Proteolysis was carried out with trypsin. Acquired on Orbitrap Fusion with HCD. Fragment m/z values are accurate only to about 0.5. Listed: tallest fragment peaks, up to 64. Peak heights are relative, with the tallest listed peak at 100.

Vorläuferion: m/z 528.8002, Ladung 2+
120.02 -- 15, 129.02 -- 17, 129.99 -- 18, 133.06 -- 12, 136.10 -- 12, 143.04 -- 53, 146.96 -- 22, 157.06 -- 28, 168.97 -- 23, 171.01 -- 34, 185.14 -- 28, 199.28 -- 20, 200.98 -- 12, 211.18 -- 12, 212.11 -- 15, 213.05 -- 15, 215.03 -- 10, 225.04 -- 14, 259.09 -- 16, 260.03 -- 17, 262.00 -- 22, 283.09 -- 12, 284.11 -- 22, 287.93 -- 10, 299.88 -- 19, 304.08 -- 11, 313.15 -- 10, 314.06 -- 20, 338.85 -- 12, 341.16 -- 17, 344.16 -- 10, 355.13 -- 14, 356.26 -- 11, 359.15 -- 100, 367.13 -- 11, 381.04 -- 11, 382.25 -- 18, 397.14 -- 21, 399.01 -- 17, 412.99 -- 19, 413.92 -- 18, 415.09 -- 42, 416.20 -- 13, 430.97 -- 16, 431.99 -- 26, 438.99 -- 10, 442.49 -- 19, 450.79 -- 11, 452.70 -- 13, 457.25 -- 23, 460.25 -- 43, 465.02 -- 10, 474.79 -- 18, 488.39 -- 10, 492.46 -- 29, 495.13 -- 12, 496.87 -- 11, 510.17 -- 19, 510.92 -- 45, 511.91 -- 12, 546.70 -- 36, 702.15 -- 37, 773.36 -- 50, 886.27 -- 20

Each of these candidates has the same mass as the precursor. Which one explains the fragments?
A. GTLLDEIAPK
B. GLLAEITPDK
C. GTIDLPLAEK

Answer: B

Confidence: 99%
Fragment matches: y1-H2O (129.02) | y1-NH3 (129.99) | a2 (143.04) | y1 (146.96) | b2 (171.01) | y2 (262.00) | b3 (284.11) | b4 (355.13) | y3 (359.15) | y4 (460.25) | y6 (702.15) | y7 (773.36) | y8 (886.27)